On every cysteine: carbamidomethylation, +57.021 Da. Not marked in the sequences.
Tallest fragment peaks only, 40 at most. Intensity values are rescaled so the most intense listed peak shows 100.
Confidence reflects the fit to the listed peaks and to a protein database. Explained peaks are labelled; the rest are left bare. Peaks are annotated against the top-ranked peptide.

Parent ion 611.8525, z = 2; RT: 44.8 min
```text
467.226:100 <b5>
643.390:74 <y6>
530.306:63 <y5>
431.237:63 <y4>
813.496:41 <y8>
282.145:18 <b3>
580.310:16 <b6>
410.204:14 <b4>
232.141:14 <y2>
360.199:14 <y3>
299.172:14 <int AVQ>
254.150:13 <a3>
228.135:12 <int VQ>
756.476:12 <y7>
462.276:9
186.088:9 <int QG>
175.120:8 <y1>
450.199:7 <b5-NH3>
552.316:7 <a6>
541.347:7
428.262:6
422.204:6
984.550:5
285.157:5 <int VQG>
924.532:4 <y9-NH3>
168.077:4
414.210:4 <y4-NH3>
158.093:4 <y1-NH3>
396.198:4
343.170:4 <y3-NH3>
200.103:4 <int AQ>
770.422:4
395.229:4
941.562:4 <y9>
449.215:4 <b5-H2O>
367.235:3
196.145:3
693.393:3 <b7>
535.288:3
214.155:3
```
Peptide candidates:
1. [-17.0265]-QAVQGLLVAQGR [0.99]
Modified residues: cyclisation to pyroglutamate on the N-terminus | Bond coverage: 9 of 11 | Species: Homo sapiens | Neutral mass: 1221.690 Da

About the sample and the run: The sample was taken from Homo sapiens. Frag. method: HCD.